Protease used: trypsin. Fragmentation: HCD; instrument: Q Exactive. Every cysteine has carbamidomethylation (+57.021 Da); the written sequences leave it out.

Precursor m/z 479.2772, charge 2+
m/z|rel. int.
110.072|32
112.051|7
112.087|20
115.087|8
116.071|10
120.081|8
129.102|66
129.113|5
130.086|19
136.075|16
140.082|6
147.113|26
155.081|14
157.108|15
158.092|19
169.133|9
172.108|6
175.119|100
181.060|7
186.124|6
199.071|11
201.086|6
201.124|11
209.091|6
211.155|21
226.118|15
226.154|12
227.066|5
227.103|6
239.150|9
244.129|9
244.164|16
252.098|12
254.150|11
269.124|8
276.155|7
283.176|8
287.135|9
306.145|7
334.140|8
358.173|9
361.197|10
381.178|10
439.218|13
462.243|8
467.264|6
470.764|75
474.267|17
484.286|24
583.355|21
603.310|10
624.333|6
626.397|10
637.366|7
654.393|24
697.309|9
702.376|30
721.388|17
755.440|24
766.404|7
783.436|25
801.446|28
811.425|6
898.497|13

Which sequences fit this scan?
RVVEVAER
How sure: 0.99

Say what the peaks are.
112.087 imm. R-NH3, 129.113 a(1), 157.108 y(1)-H2O, 158.092 y(1)-NH3, 175.119 y(1), 201.086 int AE, 239.150 b(2)-NH3, 283.176 b(5)-H2O(2+), 287.135 y(2)-NH3, 358.173 y(3)-NH3, 467.264 b(4)-NH3, 470.764 precursor-NH3(2+), 474.267 y(4), 484.286 b(4), 583.355 b(5), 603.310 y(5), 626.397 a(6), 637.366 b(6)-NH3, 654.393 b(6), 702.376 y(6), 755.440 a(7), 766.404 b(7)-NH3, 783.436 b(7), 801.446 y(7)

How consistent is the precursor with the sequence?
The calculated value is m/z 479.2774, and the resulting error is -0.5 ppm.

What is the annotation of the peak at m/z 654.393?
The peak at m/z 654.393 is assigned to b(6), which represents the first 6 residues (RVVEVA), charge 1+.

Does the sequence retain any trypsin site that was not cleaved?
1 found, after R1.